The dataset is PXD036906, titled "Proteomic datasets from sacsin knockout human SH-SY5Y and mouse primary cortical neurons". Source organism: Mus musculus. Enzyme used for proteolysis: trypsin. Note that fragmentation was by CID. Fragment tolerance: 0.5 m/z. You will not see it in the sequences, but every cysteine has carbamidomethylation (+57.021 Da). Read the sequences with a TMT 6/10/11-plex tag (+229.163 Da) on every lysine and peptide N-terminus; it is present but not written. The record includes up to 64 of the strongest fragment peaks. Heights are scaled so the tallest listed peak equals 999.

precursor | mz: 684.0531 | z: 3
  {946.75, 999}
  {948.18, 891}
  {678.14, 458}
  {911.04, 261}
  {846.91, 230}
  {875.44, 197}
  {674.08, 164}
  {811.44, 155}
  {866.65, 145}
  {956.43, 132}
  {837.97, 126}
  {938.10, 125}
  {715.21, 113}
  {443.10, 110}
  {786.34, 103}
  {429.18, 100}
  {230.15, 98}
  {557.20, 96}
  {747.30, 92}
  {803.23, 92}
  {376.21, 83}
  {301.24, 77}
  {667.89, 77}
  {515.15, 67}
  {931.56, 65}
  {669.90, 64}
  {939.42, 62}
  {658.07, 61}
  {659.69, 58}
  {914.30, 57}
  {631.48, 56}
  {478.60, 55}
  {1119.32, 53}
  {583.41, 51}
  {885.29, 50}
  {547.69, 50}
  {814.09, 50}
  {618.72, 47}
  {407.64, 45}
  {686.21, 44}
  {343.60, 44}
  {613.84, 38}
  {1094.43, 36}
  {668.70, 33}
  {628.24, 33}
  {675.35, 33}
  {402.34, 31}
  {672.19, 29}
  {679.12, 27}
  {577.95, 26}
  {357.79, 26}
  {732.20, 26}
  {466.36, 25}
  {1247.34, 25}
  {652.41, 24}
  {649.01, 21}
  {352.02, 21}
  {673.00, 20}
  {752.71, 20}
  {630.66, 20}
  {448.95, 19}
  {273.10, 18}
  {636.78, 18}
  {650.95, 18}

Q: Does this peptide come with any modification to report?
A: None to report.

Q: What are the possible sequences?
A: AQQEQAAYQASLRK (0.99)

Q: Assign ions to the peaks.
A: 678.14 precursor-H2O^3 | 875.44 y13^2 | 674.08 y10-H2O^2 | 811.44 y12^2 | 866.65 y13-H2O^2 | 956.43 b7 | 837.97 b13^2 | 443.10 b6^2 | 786.34 a5 | 429.18 b2 | 557.20 b3 | 747.30 y11^2 | 376.21 y1 | 301.24 b1 | 931.56 y6 | 939.42 b7-NH3 | 659.69 b10^2 | 478.60 b7^2 | 583.41 y8^2 | 885.29 b6 | 547.69 y7^2 | 618.72 y9^2 | 686.21 b4 | 402.34 y5^2 | 466.36 y6^2 | 273.10 a1

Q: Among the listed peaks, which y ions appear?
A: y1, y5, y6, y7, y8, y9, y11, y12 and y13.

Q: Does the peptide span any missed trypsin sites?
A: The missed-cleavage count is 1, with no cut after R13.

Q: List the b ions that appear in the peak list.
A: b1, b2, b3, b4, b6, b7, b10 and b13.

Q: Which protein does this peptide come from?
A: Transforming acidic coiled-coil-containing protein 2 (Tacc2, Q9JJG0), residues 1100 to 1113.